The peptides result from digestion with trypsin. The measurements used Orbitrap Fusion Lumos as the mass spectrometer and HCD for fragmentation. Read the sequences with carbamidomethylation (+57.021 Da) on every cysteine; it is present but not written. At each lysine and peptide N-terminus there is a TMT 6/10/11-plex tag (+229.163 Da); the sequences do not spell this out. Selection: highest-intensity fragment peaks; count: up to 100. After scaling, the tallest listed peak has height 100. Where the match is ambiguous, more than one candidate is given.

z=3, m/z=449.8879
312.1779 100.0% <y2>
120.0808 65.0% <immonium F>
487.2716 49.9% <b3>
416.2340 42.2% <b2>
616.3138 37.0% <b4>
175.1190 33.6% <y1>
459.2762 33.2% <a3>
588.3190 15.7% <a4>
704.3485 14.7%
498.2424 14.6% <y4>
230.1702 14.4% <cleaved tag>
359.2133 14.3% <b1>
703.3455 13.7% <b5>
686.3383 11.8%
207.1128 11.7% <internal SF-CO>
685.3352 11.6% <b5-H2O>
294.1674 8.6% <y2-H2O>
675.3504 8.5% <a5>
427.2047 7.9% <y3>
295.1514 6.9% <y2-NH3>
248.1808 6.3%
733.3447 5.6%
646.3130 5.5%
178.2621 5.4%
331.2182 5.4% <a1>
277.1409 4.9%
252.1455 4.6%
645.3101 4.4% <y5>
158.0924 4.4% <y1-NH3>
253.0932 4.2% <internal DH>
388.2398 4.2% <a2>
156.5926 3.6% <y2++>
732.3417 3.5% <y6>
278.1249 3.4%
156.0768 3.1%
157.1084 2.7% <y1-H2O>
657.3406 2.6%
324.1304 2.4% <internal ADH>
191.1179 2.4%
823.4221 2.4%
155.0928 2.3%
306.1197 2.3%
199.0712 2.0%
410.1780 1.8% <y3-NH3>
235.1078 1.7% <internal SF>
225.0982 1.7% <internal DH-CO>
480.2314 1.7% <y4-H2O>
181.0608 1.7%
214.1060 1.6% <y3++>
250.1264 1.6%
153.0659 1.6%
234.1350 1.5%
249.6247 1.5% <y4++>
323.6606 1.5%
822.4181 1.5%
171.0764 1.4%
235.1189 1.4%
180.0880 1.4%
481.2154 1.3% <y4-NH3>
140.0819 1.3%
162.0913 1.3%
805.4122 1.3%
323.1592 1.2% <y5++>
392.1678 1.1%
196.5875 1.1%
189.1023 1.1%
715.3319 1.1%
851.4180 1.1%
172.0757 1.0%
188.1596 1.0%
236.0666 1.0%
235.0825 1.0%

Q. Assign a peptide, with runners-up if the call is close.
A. EGAESFADHR
Confidence: very strong

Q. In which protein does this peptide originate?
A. Talin 1 (Tln1, A0A8C2QN44), residues 2007 to 2016.

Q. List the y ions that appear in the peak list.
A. y1, y2, y3, y4, y5 and y6.

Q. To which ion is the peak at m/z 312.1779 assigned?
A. m/z 312.1779 corresponds to y2, i.e. the last 2 residues (HR), charge 1+.

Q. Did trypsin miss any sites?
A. It has none.